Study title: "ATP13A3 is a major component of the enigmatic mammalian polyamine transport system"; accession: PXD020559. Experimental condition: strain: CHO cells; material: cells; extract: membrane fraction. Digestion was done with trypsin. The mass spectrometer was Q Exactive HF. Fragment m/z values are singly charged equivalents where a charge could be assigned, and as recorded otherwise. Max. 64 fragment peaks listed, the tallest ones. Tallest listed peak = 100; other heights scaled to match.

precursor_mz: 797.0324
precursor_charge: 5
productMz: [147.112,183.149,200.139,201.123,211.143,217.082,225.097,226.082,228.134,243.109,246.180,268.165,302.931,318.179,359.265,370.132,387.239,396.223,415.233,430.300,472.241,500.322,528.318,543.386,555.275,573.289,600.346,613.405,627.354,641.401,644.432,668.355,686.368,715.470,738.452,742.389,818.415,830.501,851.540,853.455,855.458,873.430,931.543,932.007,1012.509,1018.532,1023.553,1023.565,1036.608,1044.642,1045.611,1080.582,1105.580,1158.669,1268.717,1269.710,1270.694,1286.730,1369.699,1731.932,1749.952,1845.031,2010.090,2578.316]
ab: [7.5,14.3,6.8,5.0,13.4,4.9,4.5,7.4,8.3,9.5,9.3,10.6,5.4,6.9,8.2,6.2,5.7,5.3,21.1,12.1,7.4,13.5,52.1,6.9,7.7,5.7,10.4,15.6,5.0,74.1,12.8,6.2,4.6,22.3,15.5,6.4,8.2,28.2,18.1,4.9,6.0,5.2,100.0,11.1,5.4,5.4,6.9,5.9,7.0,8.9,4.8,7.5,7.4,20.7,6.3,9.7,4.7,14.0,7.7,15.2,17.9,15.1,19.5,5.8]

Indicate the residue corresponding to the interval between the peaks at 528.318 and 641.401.
The residue mass of leucine or isoleucine (L/I) is 113.084, which matches the gap of 113.083.

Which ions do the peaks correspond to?
147.112 (y1); 246.180 (y2); 359.265 (y3); 430.300 (y4); 543.386 (y5); 644.432 (y6); 715.470 (y7); 830.501 (y8); 931.543 (y9); 1158.669 (y11); 1286.730 (y12); 211.143 (b2); 528.318 (b5); 641.401 (b6); 738.452 (b7); 851.540 (b8); 1036.608 (b10); 1749.952 (b17); 932.007 (b18++); 2010.090 (b19); 1105.580 (b21++); 1268.717 (y12-H2O); 1269.710 (y12-NH3); 1731.932 (b17-H2O); 1845.031 (b18-H2O); 2578.316 (b25-H2O); 183.149 (a2); 500.322 (a5); 613.405 (a6); 200.139 (internal QV-CO); 201.123 (internal SL); 217.082 (internal ES); 225.097 (internal SH); 228.134 (internal QV); 243.109 (internal NQ); 268.165 (internal PIG); 318.179 (internal IGF); 396.223 (internal PLGQ); 415.233 (internal PIGF)

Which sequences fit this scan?
IPIGFIPLGQTSSLSHTLFAESGNQVQNITDATLAIVK 98%

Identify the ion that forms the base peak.
Identity of m/z 931.543: y9 - the last 9 residues (TDATLAIVK), charge 1+.

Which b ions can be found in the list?
b2, b5, b6, b7, b8, b10, b17, b18, b19 and b21.

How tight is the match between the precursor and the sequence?
Computed m/z 797.0325, giving -0.1 ppm error.